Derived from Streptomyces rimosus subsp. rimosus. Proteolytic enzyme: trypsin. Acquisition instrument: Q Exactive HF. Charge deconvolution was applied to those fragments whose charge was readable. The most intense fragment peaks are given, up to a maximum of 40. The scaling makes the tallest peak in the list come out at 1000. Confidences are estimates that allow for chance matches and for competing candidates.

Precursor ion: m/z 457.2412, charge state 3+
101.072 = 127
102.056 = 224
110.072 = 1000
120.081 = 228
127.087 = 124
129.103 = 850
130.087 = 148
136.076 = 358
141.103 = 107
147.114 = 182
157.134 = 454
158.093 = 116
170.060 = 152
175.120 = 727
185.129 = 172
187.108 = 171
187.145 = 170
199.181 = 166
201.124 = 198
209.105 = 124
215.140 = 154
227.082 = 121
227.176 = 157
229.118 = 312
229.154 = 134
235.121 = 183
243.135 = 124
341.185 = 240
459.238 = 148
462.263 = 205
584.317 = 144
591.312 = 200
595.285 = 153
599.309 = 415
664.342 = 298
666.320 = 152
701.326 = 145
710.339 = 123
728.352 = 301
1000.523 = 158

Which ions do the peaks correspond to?
y1 (175.120) | y4 (462.263) | y5 (591.312) | b2 (209.105) | b6 (595.285) | b7 (666.320) | y1-NH3 (158.093) | Imm-E (102.056) | Imm-H (110.072)

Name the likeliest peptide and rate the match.
AHATDVALEVTSR
How sure: high, 99%
Other candidates: n/a

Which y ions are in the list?
y1, y4 and y5.

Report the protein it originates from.
Dibenzothiophene desulfurization enzyme C (soxC2, A0ABY3YX01), residues 338 to 350.

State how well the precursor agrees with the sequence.
m/z calculated: 457.2405. Resulting error: +1.5 ppm.

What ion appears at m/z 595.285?
The peak at m/z 595.285 is assigned to b6, which represents the first 6 residues (AHATDV), charge 1+.